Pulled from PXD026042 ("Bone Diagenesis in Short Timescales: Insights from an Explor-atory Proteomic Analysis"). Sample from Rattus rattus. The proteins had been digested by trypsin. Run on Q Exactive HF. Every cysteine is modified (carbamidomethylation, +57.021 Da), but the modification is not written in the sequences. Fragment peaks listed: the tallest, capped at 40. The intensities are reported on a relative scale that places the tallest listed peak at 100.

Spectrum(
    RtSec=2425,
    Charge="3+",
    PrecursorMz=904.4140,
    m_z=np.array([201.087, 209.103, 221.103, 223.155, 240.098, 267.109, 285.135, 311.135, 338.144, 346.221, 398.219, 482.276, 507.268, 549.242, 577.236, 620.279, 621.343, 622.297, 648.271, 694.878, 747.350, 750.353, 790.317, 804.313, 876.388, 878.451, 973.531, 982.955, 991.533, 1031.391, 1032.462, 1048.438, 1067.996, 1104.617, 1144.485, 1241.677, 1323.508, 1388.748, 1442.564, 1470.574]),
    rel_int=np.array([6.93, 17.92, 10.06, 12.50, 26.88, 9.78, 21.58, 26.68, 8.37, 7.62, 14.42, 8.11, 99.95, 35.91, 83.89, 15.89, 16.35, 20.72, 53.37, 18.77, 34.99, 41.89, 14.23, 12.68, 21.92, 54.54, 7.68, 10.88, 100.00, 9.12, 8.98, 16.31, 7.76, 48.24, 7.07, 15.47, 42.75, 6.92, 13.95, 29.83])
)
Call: (pyro)-QQAEHAVEGDCDFHILKQDGQFR
ID confidence: 99%
PTMs: cyclisation to pyroglutamate on the N-terminus
Chemical formula: C116H171N35O39S
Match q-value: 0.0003
Precursor neutral mass: 2710.220 Da
Order taken from the database: Q1-Q2, E4-H5, G9-D10, C11-D12, G20-R23
Peak labels:
y4	507.268
y5	622.297
y6	750.353
y7	878.451
y8	991.533
y9	1104.617
y10	1241.677
y10++	621.343
y11	1388.748
y11++	694.878
y16++	982.955
y18++	1067.996
b2	240.098
b3	311.135
b5	577.236
b6	648.271
b7	747.350
b8	876.388
b10	1048.438
b12	1323.508
b13	1470.574
b14++	804.313
y8-H2O	973.531
a5	549.242
a6	620.279
a13	1442.564
internal AE	201.087
internal HA	209.103
internal EH	267.109
internal FH	285.135
internal AEH	338.144
internal FHI	398.219